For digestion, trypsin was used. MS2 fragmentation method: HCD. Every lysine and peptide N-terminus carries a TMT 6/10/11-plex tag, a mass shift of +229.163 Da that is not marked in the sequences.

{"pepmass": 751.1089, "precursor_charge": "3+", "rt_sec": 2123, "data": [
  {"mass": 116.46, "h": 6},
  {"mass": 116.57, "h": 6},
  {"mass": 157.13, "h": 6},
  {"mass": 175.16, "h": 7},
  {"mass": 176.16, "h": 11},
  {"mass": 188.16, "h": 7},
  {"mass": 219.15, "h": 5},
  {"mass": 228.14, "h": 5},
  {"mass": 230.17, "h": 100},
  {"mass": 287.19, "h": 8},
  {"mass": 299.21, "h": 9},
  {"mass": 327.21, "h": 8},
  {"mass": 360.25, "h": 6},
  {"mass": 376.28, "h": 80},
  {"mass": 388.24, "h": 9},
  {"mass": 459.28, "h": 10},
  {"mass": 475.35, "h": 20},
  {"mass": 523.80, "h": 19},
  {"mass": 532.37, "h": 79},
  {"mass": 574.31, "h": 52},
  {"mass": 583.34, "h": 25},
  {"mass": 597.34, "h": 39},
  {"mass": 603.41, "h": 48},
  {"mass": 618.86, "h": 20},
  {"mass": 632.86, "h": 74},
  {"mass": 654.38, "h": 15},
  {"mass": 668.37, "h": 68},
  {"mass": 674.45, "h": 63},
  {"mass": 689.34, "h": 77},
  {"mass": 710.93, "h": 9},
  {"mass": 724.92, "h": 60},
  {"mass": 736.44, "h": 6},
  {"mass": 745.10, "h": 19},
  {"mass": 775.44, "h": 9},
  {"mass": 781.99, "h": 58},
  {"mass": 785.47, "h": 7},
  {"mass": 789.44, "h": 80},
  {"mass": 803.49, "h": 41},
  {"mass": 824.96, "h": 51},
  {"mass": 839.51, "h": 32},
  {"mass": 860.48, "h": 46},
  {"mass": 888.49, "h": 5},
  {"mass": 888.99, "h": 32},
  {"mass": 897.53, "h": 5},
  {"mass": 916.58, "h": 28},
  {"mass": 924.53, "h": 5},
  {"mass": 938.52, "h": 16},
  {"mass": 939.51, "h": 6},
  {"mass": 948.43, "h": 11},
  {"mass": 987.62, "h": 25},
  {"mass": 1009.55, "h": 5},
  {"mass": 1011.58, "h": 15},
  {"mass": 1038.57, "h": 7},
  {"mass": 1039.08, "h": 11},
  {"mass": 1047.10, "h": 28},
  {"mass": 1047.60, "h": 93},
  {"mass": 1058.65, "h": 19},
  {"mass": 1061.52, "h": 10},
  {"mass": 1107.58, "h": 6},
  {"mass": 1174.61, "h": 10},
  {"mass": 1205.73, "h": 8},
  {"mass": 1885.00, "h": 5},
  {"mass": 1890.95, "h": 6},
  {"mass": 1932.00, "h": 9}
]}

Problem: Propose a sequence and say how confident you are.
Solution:
#1 GTADDKFAALEAAGVK [99%]

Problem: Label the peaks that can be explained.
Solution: 230.17: tag ion, 789.44: b11(2+), 376.28: y1, 532.37: y3, 689.34: b5, 632.86: b8(2+), 668.37: b9(2+), 674.45: y5, 724.92: b10(2+), 781.99: y11(2+), 574.31: b4, 824.96: b12(2+), 603.41: y4, 860.48: b13(2+), 803.49: y6, 597.34: b7(2+), 888.99: b14(2+), 839.51: y12(2+), 916.58: y7, 987.62: y8, 475.35: y2, 523.80: b6(2+), 1058.65: y9, 745.10: prec-18(3+), 938.52: b15(2+), 459.28: b3, 388.24: b2, 287.19: b1, 1205.73: y10, 785.47: y6-18, 360.25: a2, 228.14: internal-AGV

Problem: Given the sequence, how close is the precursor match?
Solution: The expected m/z is 751.1016, making the error +9.8 ppm.

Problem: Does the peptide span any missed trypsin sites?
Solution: 1 missed, following K6.

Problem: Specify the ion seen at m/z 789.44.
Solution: m/z 789.44 is identified as b11(2+), representing the first 11 residues (GTADDKFAALE), charge 2+.